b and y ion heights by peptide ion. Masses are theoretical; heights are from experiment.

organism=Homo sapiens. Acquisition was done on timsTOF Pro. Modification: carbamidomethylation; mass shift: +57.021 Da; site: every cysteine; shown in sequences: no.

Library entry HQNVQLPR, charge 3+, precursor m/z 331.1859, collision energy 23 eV
380.168 (999) "b(3)"
272.172 (950) "y(2)"
479.236 (930) "b(4)"
385.256 (890) "y(3)"
513.314 (583) "y(4)"

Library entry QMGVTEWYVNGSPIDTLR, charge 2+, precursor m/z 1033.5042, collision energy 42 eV
389.251 (999) "y(3)"
714.414 (849) "y(6)"
617.362 (824) "y(5)"
416.196 (799) "b(4)"
1094.498 (666) "b(9)"
288.203 (641) "y(2)"
517.244 (591) "b(5)"
972.511 (583) "y(9)"
646.286 (516) "b(6)"
995.429 (516) "b(8)"
801.446 (508) "y(7)"
504.278 (500) "y(4)"
1234.643 (416) "y(11)"
1071.579 (358) "y(10)"
832.366 (283) "b(7)"
1352.594 (158) "b(12)"
858.468 (75) "y(8)"

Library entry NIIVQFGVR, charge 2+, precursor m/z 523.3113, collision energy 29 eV
818.488 (999) "y(7)"
478.277 (377) "y(4)"
606.336 (358) "y(5)"
341.218 (295) "b(3)"
228.134 (239) "b(2)"
705.404 (232) "y(6)"

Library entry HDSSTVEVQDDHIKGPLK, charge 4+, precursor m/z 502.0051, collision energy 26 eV
739.404 (999) "y(13)++"
340.125 (825) "b(3)"
427.157 (748) "b(4)"
796.371 (728) "b(14)++"
528.205 (606) "b(5)"
575.814 (561) "y(10)++"
542.366 (554) "y(5)"
792.509 (541) "y(7)"
511.785 (535) "y(9)++"
756.316 (464) "b(7)"
627.273 (445) "b(6)"
253.093 (432) "b(2)"
625.349 (425) "y(11)++"
907.536 (412) "y(8)"
454.272 (348) "y(8)++"
1150.621 (335) "y(10)"
414.271 (258) "y(4)"
1022.563 (206) "y(9)"
655.450 (161) "y(6)"
689.870 (122) "y(12)++"

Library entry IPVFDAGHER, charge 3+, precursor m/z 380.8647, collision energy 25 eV
684.306 (999) "y(6)"
498.242 (647) "y(4)"
831.374 (631) "y(7)"
569.279 (528) "y(5)"
304.162 (300) "y(2)"
416.191 (249) "y(7)++"
441.220 (249) "y(3)"
285.143 (238) "y(5)++"
514.251 (201) "y(9)++"
465.725 (190) "y(8)++"
342.657 (169) "y(6)++"
930.443 (133) "y(8)"
249.625 (123) "y(4)++"
221.114 (116) "y(3)++"
700.366 (71) "b(7)"
457.281 (55) "b(4)"
572.308 (48) "b(5)"
310.213 (16) "b(3)"

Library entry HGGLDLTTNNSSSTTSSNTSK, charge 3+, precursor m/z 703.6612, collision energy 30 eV
512.246 (999) "b(10)++"
347.680 (881) "b(7)++"
555.762 (862) "b(11)++"
593.304 (771) "b(6)"
543.749 (731) "y(11)++"
335.193 (679) "y(3)"
455.225 (666) "b(9)++"
999.459 (653) "y(10)"
724.347 (646) "y(7)"
1086.491 (607) "y(11)"
413.201 (496) "y(8)++"
623.299 (431) "y(6)"
234.145 (411) "y(2)"
480.220 (411) "b(5)"
694.352 (372) "b(7)"
795.400 (372) "b(8)"
1197.549 (346) "b(12)"
1023.485 (340) "b(10)"
909.442 (327) "b(9)"
657.792 (300) "y(13)++"
825.395 (274) "y(8)"
449.235 (268) "y(4)"
912.427 (268) "y(9)"
536.267 (144) "y(5)"

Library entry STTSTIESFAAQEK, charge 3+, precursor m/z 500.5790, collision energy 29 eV
546.288 (999) "y(5)"
780.389 (778) "y(7)"
475.251 (761) "y(4)"
347.182 (753) "y(6)++"
276.155 (704) "y(2)"
404.214 (622) "y(3)"
478.214 (549) "b(5)"
693.357 (295) "y(6)"
909.431 (188) "y(8)"

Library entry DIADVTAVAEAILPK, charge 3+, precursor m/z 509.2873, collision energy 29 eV
514.251 (999) "b(5)"
415.182 (988) "b(4)"
244.166 (849) "y(2)"
470.334 (752) "y(4)"
840.519 (559) "y(8)"
670.413 (494) "y(6)"
785.404 (473) "b(8)"
686.336 (226) "b(7)"

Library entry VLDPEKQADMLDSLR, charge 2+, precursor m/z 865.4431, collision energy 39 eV
375.235 (999) "y(3)"
734.387 (753) "y(6)"
425.239 (565) "b(4)"
328.187 (491) "b(3)"
920.451 (434) "y(8)"
996.500 (360) "b(9)"
554.282 (164) "b(5)"

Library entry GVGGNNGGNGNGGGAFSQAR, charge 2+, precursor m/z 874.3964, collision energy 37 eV
374.215 (999) "y(3)"
461.247 (999) "y(4)"
1249.567 (903) "y(14)"
556.247 (861) "b(7)"
679.352 (839) "y(6)"
246.156 (797) "y(2)"
608.315 (755) "y(5)"
1021.481 (680) "y(11)"
793.395 (659) "y(8)"
727.312 (574) "b(9)"
964.460 (574) "y(10)"
850.417 (553) "y(9)"
736.374 (531) "y(7)"
1135.524 (489) "y(12)"
1192.545 (457) "y(13)"
898.376 (202) "b(11)"

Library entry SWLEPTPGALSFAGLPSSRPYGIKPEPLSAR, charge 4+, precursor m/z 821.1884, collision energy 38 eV
274.119 (999) "b(2)"
877.981 (925) "y(16)++"
272.166 (873) "y(5)++"
934.523 (755) "y(17)++"
998.552 (725) "y(19)++"
543.325 (703) "y(5)"
1236.174 (651) "y(24)++"
516.245 (607) "b(4)"
1284.700 (592) "y(25)++"
1305.689 (548) "b(25)++"
1115.603 (533) "y(21)++"
769.420 (511) "y(7)"
387.203 (481) "b(3)"
963.034 (481) "y(18)++"
742.423 (266) "y(13)++"
939.457 (200) "b(9)"
1072.087 (148) "y(20)++"
1327.737 (81) "y(12)"